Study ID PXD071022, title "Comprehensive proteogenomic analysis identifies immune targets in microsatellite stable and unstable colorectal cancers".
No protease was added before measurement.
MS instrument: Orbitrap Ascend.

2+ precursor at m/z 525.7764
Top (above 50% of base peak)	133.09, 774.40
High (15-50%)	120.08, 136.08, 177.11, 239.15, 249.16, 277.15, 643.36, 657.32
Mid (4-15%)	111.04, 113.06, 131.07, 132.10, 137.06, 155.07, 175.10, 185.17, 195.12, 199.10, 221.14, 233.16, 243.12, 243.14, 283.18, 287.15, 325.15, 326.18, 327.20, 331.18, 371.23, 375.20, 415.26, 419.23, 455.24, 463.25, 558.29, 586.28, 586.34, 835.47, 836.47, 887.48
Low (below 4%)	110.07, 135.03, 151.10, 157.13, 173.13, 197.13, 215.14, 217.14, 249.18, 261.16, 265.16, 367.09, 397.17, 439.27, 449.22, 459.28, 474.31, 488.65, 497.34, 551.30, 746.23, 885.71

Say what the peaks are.
immonium H at 110.07; immonium F at 120.08; immonium Y at 136.08; a2 at 249.16; b2 at 277.15; y3 at 326.18; y4 at 439.27; y5 at 586.34; y6 at 643.36; y7 at 774.40; y8 at 887.48

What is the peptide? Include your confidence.
YLMGFLHAV [99%]